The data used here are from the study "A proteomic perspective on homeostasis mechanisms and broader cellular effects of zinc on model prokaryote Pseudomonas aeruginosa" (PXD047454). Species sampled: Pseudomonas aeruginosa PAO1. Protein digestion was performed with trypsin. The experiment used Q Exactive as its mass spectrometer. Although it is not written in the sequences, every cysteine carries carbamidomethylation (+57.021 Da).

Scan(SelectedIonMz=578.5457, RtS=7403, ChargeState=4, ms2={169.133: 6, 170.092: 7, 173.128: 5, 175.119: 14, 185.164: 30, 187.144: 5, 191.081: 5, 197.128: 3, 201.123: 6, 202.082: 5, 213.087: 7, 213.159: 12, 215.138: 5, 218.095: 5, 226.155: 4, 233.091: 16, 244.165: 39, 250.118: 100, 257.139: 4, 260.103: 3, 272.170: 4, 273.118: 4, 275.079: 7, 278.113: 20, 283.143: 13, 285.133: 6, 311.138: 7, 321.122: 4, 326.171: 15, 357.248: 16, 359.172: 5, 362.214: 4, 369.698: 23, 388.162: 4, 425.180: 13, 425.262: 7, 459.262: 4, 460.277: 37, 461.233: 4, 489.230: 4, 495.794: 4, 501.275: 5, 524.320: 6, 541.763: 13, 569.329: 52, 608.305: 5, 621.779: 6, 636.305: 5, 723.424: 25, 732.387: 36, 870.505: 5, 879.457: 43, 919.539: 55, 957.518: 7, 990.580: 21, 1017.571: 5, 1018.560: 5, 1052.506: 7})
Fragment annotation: 175.119 (y1 +R), 425.262 (y3 +LH), 723.424 (y6 +AQV), 362.214 (y6²⁺), 919.539 (y8 +PV), 460.277 (y8²⁺), 990.580 (y9 +A), 495.794 (y9²⁺), 213.159 (b2 +IV), 185.164 (a2), 273.118 (SNA internal), 388.162 (NCL internal)
First choice: IVSNASCTTNCLAPVAQVLHR
Chance of being right: 90%
Mods: only the fixed ones | Chemical formula: C96H163N31O31S2 | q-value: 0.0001 | Protein match: Glyceraldehyde-3-phosphate dehydrogenase (gap, P27726) | Observed mass: 2310.154 Da
Probably co-isolated: NYFYPDLPK (2+), giving 244.165 (y2), 278.113 (b2), 357.248 (y3), 425.180 (b3), 569.329 (y5), 732.387 (y6), 879.457 (y7)